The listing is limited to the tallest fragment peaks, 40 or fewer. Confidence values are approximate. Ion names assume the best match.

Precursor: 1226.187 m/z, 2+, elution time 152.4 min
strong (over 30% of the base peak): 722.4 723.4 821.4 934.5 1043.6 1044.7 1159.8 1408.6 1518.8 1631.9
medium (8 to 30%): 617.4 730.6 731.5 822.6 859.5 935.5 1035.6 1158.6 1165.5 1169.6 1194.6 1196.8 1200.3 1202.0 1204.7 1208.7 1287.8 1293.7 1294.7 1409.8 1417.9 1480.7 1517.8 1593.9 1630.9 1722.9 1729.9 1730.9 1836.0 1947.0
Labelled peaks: 722.4 b4+, 821.4 b5+, 723.4 b4+ isotope, 934.5 b6+, 1043.6 y7+, 1408.6 b10+, 1409.8 b10+ isotope, 935.5 b6+ isotope, 1517.8 y11+, 822.6 b5+ isotope, 617.4 y3+, 1287.8 y9+, 1158.6 y8+, 730.6 y4+, 1729.9 y13+, 859.5 y5+, 1630.9 y12+, 1035.6 b7+, 1293.7 b9+, 1294.7 b9+ isotope
Putative peptide: (+229.16)-YITDVLTEEDALEILQK(+229.16)
Certainty: 99%
Mods: a TMT 6/10/11-plex tag on the N-terminus and a TMT 6/10/11-plex tag on K17
Chemical formula: C105[13C]8H185N21[15N]2O36
Calculated mass: 2450.3562 Da
Share of listed intensity explained: 57%
Bonds covered: 10 of 16
From protein: Mitochondrial enolase superfamily member 1 (ENOSF1, Q7L5Y1)
Species: Homo sapiens
Observed mass: 2450.359 Da

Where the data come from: Taxon: Homo sapiens. Conditions of this sample: fraction: 5. Digestion protease: trypsin. Which instrument and fragmentation? Orbitrap Fusion Lumos and CID. Fragment tolerance: 0.5 m/z.